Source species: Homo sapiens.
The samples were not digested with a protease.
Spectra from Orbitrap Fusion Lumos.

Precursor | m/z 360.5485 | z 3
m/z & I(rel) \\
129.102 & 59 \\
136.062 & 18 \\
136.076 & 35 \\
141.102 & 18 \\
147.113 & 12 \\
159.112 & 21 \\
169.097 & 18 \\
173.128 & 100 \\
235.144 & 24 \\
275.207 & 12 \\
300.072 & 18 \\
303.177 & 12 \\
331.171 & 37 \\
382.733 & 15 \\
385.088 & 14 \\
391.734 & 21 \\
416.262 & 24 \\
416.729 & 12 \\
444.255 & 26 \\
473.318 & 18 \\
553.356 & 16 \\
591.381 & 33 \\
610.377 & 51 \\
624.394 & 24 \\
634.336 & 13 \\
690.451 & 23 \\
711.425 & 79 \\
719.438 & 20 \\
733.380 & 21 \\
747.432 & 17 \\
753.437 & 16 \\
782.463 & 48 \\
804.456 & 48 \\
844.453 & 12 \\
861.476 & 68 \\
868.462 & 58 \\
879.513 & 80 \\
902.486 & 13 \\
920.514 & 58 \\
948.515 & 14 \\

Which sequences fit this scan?
1) SLPATHIRGK (confidence 99%)

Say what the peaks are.
147.113 = y1+, 473.318 = y4+, 610.377 = y5+, 711.425 = y6+, 782.463 = y7+, 391.734 = y7++, 879.513 = y8+, 129.102 = y1-H2O+, 382.733 = y7-H2O++, 173.128 = a2+